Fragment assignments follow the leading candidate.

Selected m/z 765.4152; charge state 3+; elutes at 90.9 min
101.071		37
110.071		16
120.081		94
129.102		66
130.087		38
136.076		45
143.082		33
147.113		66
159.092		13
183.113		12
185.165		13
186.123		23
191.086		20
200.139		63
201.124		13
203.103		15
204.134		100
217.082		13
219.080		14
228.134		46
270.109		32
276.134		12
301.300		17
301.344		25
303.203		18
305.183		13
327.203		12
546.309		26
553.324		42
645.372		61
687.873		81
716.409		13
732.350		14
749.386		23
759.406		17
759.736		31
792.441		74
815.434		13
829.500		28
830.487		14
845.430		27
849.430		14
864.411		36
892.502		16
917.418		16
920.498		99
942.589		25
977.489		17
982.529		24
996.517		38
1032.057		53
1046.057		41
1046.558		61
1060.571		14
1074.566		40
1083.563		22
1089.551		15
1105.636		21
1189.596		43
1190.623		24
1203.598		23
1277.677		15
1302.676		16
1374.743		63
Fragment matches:
ion	m/z
y2+	204.134
b7+	920.498
F immonium	120.081
y13++	687.873
b6+	792.441
y1-H2O+	129.102
y1+	147.113
y13+	1374.743
b5+	645.372
b18++ M+1	1046.558
int. GAV	228.134
Y immonium	136.076
b10+	1189.596
y10++	553.324
b18++	1046.057
b9+	1074.566
y1-NH3+	130.087
b17++	996.517
Q immonium	101.071
int. PGD	270.109
prec-NH3+++	759.736
y8+	829.500
b4+	546.309
y9+	942.589
y2-H2O+	186.123
y10+	1105.636
y3+	303.203
prec-H2O+++	759.406
a7+	892.502
y12+	1277.677
y7+	716.409
int. FQ	276.134
Best candidate: LRFEVFQPGDYIIREGAVGK 99%
Explained intensity: 68%
Bonds covered: 13 of 19
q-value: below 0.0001
Protein's organism: Mus musculus
Residues the ladder does not order: L1-E4, R14-A17
Looks chimeric with: TEGCHLYLSEDALDCEIVSAK [z=3] - y3+ 305.183, y7+ 749.386, y8+ 864.411, b8+ 917.418

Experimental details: Derived from Mus musculus. Sample conditions: strain: C57BL/10J; extract: SDS lysate, MED FASP LysC and trypsin digest. The enzyme used for digestion was trypsin. Acquired on Q Exactive HF with HCD.